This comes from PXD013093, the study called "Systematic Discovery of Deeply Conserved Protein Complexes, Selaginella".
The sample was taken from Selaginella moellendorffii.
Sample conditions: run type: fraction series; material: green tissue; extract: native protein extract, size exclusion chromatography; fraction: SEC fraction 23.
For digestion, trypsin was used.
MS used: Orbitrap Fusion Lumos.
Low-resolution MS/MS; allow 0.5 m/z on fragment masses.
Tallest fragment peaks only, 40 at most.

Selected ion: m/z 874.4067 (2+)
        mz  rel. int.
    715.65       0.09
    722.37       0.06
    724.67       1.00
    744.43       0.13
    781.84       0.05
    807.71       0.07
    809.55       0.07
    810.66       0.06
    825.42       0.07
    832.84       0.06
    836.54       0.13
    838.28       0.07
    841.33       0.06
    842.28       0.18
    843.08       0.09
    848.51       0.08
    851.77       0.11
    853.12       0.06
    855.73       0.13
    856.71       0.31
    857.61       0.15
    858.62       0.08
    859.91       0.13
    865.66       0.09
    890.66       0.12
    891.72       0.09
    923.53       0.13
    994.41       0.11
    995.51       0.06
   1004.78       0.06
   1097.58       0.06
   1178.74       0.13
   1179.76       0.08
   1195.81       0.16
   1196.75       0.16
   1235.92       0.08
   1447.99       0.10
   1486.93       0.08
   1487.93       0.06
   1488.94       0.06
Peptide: WNPDGSSNPQQQVYK (90%)
Modifications: none
Calculated monoisotopic mass: 1746.7962 Da
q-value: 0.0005
Measured neutral mass: 1746.799 Da
Matched peaks:
y13^2: 724.67
y10: 1178.74
b7: 744.43
y7: 890.66
y13: 1447.99
y13-H2O^2: 715.65
p-H2O^2: 865.66
y7 M+1: 891.72
y11: 1235.92
y10 M+1: 1179.76
y8: 1004.78
y14^2: 781.84